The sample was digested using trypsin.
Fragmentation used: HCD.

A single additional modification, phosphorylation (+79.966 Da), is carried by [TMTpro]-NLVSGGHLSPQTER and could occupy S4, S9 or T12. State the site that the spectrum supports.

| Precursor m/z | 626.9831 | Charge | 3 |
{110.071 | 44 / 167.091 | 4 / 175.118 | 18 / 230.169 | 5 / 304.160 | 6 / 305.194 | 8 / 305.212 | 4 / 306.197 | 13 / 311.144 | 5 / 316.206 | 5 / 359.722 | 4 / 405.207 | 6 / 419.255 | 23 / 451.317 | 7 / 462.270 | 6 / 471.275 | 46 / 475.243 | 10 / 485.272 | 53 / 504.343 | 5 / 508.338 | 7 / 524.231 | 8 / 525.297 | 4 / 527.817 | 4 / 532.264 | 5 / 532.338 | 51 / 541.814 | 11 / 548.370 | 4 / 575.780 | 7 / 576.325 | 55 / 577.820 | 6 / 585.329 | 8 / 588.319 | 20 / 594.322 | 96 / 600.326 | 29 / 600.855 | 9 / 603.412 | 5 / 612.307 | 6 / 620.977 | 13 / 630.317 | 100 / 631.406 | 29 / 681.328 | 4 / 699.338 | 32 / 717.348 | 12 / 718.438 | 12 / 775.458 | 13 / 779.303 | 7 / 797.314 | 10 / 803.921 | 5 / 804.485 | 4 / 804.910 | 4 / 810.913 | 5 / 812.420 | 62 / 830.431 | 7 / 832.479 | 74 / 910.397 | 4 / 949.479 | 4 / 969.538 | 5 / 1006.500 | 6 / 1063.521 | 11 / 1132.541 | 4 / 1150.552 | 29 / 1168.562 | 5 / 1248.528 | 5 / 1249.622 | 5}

The modified site is S9, giving [TMTpro]-NLVSGGHLS[Phospho]PQTER. The fragment evidence, y3 at 405.207 and y5 at 630.317, agrees with S9 but not with T12. b7(2+) at 485.272, b5 at 775.458 and b6 at 832.479 will fit S9 but will not fit S4.

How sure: very strong
Marked peaks: 110.071: imm. H, 175.118: y1, 304.160: y2, 305.212: tag ion, 405.207: y3, 419.255: b1, 475.243: y8-98(2+), 485.272: b7(2+), 504.343: a2, 524.231: y8(2+), 532.264: y10-98(2+), 532.338: b2, 541.814: b8(2+), 575.780: y11-98(2+), 576.325: b9-98(2+), 594.322: precursor-98(3+), 603.412: a3, 612.307: y5-18, 620.977: precursor-18(3+), 630.317: y5, 631.406: b3, 699.338: y6-98, 718.438: b4, 775.458: b5, 779.303: y6-18, 797.314: y6, 803.921: b13-98(2+), 804.485: a6, 812.420: y7-98, 832.479: b6, 910.397: y7, 949.479: y8-98, 969.538: b7, 1006.500: y9-98, 1063.521: y10-98, 1150.552: y11-98, 1248.528: y11, 1249.622: b9